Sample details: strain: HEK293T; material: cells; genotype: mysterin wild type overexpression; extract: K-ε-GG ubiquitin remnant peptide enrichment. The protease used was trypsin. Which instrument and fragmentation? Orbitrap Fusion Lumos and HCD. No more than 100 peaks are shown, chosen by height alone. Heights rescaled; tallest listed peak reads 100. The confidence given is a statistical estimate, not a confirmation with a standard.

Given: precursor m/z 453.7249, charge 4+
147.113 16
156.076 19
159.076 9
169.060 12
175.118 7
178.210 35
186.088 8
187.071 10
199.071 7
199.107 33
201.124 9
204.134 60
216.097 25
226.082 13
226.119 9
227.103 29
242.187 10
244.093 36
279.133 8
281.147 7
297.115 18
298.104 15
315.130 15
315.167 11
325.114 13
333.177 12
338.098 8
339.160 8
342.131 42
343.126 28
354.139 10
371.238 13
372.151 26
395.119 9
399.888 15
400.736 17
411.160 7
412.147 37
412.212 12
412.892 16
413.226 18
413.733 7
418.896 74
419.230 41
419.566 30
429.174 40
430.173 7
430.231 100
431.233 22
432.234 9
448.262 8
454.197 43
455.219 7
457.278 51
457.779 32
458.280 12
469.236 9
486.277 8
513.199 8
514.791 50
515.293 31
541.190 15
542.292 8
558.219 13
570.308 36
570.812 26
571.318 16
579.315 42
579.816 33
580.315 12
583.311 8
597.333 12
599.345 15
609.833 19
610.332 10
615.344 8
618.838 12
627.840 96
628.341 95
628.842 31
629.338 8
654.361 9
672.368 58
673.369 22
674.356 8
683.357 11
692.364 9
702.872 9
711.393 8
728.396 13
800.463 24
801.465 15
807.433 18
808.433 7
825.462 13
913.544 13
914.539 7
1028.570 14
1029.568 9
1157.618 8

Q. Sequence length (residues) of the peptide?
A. It has 15 residues.

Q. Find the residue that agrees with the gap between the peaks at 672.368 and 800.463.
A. Peak-to-peak difference 128.095; matches lysine (K), residue mass 128.095.

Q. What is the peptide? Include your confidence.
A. NEQGEPEDLKK[+114.0429]PEGK
How sure: 0.95

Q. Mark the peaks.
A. 147.113 y1; 204.134 y2; 333.177 y3; 430.231 y4; 672.368 y5; 800.463 y6; 400.736 y6++; 913.544 y7; 457.278 y7++; 1028.570 y8; 514.791 y8++; 1157.618 y9; 579.315 y9++; 627.840 y10++; 418.896 y10+++; 692.364 y11++; 244.093 b2; 372.151 b3; 429.174 b4; 558.219 b5; 315.167 y3-H2O; 654.361 y5-H2O; 570.308 y9-H2O++; 618.838 y10-H2O++; 683.357 y11-H2O++; 226.082 b2-H2O; 354.139 b3-H2O; 411.160 b4-H2O; 412.147 b4-NH3; 541.190 b5-NH3; 216.097 a2; 159.076 internal-GE-CO; 169.060 internal-GE-H2O; 186.088 internal-QG; 187.071 internal-GE; 199.107 internal-EP-CO; 227.103 internal-EP; 242.187 internal-LK; 315.130 internal-EQG; 342.131 internal-PED; 371.238 internal-KK[+114.0429]; 583.311 internal-PEDLK; 597.333 internal-KK[+114.0429]PE; 419.230 y10+++ isotope; 419.566 y10+++ 2nd isotope; 430.173 b4 isotope; 431.233 y4 isotope; 432.234 y4 2nd isotope; 457.779 y7++ isotope; 458.280 y7++ 2nd isotope; 515.293 y8++ isotope; 570.812 y9-H2O++ isotope; 571.318 y9-H2O++ 2nd isotope; 579.816 y9++ isotope; 580.315 y9++ 2nd isotope; 628.341 y10++ isotope; 628.842 y10++ 2nd isotope; 629.338 y10++ 3rd isotope; 673.369 y5 isotope; 801.465 y6 isotope; 1029.568 y8 isotope